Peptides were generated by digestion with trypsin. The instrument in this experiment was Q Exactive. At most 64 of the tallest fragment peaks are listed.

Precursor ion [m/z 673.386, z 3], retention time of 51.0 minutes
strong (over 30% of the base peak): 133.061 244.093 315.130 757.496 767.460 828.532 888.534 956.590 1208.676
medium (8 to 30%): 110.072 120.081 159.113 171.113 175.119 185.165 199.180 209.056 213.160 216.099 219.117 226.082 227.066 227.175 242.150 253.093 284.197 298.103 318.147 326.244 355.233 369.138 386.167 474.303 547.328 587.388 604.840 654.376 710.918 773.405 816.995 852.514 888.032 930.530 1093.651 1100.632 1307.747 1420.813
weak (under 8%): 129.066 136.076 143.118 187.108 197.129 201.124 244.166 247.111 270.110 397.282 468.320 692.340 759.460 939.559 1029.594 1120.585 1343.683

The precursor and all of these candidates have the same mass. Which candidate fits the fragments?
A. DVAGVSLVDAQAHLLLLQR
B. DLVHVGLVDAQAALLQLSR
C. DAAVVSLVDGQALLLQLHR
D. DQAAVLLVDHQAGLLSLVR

Answer: D
Count of matched b and y ions: 1 for A, 1 for B, 1 for C and 20 for D.

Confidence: 99%
Fragment annotation: 110.072 H immonium; 129.066 int(AG); 143.118 int(AV-CO); 171.113 int(AV); 175.119 y1; 185.165 int(VL-CO); 199.180 int(LL-CO); 201.124 int(LS); 213.160 int(VL); 216.099 a2; 226.082 b2-H2O; 227.066 b2-NH3; 227.175 int(LL); 242.150 int(AAV); 244.093 b2; 253.093 int(DH); 284.197 int(AVL); 298.103 b3-NH3; 315.130 b3; 326.244 int(VLL); 355.233 int(AAVL); 369.138 b4-NH3; 386.167 b4; 397.282 int(AVLL); 474.303 y4; 547.328 y10^2+; 587.388 y5; 604.840 y11^2+; 654.376 y12^2+; 710.918 y13^2+; 757.496 y7; 767.460 y14^2+; 816.995 y15^2+; 828.532 y8; 852.514 y16^2+; 888.032 y17^2+; 888.534 y17^2+ M+1; 939.559 y9-NH3; 956.590 y9; 1093.651 y10; 1208.676 y11; 1307.747 y12